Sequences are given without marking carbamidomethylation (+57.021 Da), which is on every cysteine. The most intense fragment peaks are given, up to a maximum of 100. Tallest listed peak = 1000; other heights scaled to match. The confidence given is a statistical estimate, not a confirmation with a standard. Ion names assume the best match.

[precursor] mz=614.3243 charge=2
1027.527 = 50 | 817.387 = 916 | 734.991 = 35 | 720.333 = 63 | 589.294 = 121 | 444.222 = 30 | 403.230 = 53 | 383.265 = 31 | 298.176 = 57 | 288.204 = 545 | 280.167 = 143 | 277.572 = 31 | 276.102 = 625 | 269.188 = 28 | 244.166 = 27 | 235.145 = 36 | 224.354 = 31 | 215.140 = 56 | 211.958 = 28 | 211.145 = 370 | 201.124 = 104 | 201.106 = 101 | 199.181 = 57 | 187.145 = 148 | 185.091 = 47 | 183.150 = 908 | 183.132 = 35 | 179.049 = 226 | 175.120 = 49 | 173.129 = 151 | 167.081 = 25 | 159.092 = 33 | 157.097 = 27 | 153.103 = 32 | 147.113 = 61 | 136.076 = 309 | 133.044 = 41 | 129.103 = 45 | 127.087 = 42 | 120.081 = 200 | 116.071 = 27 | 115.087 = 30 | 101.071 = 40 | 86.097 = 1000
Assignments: y1 +R (175.120), y2 +L (288.204), y3 +D (403.230), y5 +AD (589.294), y6 +M (720.333), y7 +P (817.387), y9 +PL (1027.527), b2 +IS (201.124), b3 +P (298.176), b3-H2O (280.167), a2 (173.129), SP-CO internal (157.097), SP-H2O internal (167.081), PL-CO internal (183.150), SP internal (185.091), PL internal (211.145), immonium L/I (86.097)
Candidates, best first:
1) ISPLPMADDLR	99%
Chemical formula: C53H90N14O17S; Theoretical neutral mass: 1226.6329 Da; Mass error: +0.9 ppm; Backbone bonds with an ion: 8 of 10; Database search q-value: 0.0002; Protein: Mannosyl-oligosaccharide glucosidase (SMACR_02453, A0A8S8ZVH8); Position in protein: 372-382; Neutral mass: 1226.634 Da; Order not fixed by the main ion series: I1-S2, A7-D8

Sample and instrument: In terms of species, the sample is from Sordaria macrospora. The sample: material: mycelium, biotin affinity-enriched proteins; medium: Biomalt maize medium. Digestion was done with trypsin. Spectra from Q Exactive HF. The peak lists were processed by MaxQuant, which moves fragments of known charge to their 1+ m/z.